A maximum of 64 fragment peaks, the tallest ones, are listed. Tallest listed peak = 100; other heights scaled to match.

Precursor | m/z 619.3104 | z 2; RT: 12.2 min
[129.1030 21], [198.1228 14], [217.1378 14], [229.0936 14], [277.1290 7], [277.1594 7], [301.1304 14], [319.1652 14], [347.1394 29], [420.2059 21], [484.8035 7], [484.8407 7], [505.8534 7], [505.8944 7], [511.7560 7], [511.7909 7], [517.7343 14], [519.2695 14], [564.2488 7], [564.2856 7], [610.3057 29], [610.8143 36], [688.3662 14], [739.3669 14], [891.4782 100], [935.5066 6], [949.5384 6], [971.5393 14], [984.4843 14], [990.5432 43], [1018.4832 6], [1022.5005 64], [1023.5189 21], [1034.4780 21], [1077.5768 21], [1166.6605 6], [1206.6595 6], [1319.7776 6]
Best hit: C[+57.0215]SVTGTIVTDGK
Match probability: 99%
PTMs: carbamidomethylation on C1 | Formula: C50H88N14O20S | Calculated mass: 1236.6020 Da | Precursor mass error: +3.4 ppm | Explained intensity: 47% | Backbone bonds with an ion: 7 of 11 | Stretches of unproven order: T4-I7, G11-K12
Fragment assignments:
* 129.1030 = y1-H2O+
* 319.1652 = y3+
* 347.1394 = b3+
* 420.2059 = y4+
* 519.2695 = y5+
* 610.3057 = precursor-H2O++
* 891.4782 = y9+
* 990.5432 = y10+
* 1034.4780 = b10+
* 1077.5768 = y11+

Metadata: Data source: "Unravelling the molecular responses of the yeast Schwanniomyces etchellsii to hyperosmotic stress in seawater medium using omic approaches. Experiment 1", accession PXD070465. Sample details: organism: Schwanniomyces etchellsii; strain: CECT 11406; material: yeast cells. Digestion: trypsin. Which instrument? TripleTOF 6600+.